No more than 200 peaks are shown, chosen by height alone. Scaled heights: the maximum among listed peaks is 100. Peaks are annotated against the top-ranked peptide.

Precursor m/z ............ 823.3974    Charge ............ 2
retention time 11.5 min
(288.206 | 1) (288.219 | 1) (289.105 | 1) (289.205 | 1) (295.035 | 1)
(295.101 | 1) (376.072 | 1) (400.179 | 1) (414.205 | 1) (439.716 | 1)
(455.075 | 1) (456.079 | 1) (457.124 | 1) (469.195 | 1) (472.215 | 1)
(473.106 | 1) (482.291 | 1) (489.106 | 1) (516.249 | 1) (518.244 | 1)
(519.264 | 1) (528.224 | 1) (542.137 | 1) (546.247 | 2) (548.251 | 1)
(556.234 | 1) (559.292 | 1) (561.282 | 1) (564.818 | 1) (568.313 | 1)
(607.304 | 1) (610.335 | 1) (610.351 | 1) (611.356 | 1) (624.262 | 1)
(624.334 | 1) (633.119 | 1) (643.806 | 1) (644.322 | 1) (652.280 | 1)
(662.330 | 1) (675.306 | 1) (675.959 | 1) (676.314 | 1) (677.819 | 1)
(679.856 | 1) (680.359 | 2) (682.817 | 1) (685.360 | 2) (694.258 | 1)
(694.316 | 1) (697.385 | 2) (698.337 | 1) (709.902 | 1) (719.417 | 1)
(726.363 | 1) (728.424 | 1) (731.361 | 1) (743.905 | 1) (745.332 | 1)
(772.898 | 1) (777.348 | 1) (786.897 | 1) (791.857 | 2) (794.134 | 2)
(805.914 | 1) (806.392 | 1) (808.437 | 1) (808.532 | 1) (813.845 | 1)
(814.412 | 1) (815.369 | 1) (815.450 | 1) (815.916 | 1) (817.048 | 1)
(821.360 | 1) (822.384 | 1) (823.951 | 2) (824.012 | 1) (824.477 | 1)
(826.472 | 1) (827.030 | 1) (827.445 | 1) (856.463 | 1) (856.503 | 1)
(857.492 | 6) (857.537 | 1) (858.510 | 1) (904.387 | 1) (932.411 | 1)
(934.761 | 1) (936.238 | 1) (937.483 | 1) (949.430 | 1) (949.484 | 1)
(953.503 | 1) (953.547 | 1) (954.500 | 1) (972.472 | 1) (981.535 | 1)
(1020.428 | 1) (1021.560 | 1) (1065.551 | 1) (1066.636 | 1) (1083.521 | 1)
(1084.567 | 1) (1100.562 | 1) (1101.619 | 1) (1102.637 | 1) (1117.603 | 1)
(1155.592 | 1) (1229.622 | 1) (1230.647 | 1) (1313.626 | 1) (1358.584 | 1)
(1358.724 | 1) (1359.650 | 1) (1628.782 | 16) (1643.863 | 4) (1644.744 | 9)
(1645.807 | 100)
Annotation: y2 +LR (288.206); y3 +H[+57.0215] (482.291); y4 +Q (610.335); y5 +S (697.385); y7 +QQ (953.503); y8 +F (1100.562); y9 +E (1229.622); b6 (821.360); b7 +Q (949.430); b10 +SQH[+57.0215] (1358.584); y5-NH3 (680.359); y8-NH3 (1083.521); b4-H2O (528.224); b7-NH3 (932.411); y7+i (954.500)
Top candidate: C[+57.0215]QKEFQQSQH[+57.0215]LR
ID confidence: very low, 35%
Close rivals: something else (moderate, 65%)
Observed mass: 1644.780 Da

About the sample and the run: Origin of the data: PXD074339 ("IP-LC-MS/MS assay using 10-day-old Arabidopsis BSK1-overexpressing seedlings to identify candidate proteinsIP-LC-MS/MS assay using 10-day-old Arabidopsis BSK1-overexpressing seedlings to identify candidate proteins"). Origin (species): Arabidopsis thaliana. Conditions of this sample: material: seedlings; time: 10 days; extract: anti-GFP immunoprecipitation. Proteins were digested with trypsin. Spectra were recorded on timsTOF Pro using CID fragmentation.